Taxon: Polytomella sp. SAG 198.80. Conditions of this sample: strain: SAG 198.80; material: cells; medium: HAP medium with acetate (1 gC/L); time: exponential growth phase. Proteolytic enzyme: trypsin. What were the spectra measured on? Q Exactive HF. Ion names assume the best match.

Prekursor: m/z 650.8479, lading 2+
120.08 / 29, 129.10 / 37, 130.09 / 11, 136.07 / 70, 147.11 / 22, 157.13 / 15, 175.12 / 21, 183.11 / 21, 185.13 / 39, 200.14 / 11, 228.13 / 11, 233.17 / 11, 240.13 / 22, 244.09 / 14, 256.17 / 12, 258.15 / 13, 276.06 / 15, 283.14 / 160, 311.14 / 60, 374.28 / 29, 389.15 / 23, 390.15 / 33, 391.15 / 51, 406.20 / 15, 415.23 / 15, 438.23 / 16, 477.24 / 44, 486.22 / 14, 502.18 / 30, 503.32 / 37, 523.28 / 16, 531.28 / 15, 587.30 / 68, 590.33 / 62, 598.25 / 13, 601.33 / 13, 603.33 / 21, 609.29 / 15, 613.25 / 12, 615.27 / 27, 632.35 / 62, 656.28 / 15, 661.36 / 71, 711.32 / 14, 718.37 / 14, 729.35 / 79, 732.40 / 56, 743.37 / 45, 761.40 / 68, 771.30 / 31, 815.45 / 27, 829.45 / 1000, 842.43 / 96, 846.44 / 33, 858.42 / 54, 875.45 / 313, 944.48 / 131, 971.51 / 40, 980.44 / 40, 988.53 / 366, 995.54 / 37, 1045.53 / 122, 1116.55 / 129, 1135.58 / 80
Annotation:
ion	m/z
y1	175.12
y4	406.20
y5	477.24
y6	590.33
y7	661.36
y8	732.40
y9	829.45
y9²⁺	415.23
y10	944.48
y11	1045.53
b2	185.13
b3	256.17
a2	157.13
int. PAA	240.13
Peptide call: LAATDPAALASSGR (99%)
Modifications: none
Chemical formula: C54H93N17O20
Monoisotopic mass: 1299.6783 Da
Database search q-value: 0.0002
Protein match: Uncharacterized protein (PPAR00522_LOCUS2834, A0A7S0Y8Q8)
Protein positions: 439-452
Measured neutral mass: 1299.681 Da
Stretches of unproven order: L1-A2, S11-G13